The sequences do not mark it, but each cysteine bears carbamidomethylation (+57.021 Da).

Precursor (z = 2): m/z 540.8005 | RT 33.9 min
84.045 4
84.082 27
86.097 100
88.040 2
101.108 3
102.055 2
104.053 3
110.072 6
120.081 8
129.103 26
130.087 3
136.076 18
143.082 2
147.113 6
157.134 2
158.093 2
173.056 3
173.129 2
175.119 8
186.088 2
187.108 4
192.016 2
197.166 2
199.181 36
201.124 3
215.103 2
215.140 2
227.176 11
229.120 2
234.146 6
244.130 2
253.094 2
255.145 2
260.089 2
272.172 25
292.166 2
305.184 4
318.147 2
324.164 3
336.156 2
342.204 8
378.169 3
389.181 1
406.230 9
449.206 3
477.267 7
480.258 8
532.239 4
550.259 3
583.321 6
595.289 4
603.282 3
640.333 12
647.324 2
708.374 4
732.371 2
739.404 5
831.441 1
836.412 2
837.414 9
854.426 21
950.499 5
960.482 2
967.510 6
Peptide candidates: {"ILDVYATASK": "99%"}
PTMs: none
Molecular formula: C49H81N11O16
Theoretical neutral mass: 1079.5863 Da
Mass error: +0.2 ppm
Share of listed intensity explained: 70%
Backbone bonds with an ion: 9 of 9
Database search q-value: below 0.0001
Measured neutral mass: 1079.586 Da
Explained peaks:
84.08 → imm K-NH3
86.10 → imm L/I
88.04 → imm D
101.11 → imm K
129.10 → y(1)-H2O
130.09 → y(1)-NH3
136.08 → imm Y
147.11 → y(1)
187.11 → DV-CO internal
199.18 → a(2)
201.12 → LD-CO internal
215.10 → DV internal
227.18 → b(2)
229.12 → LD internal
234.15 → y(2)
244.13 → ATA internal
305.18 → y(3)
318.15 → YAT-H2O internal
336.16 → YAT internal
342.20 → b(3)
378.17 → DVY internal
406.23 → y(4)
449.21 → DVYA internal
477.27 → y(5)
640.33 → y(6)
739.40 → y(7)
836.41 → y(8)-H2O
854.43 → y(8)
967.51 → y(9)

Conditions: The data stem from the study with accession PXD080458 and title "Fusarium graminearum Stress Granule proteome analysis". Origin (species): Fusarium graminearum. Sample details: extract: stress granule-enriched fraction. The proteins were cleaved with trypsin. Measured on Q Exactive.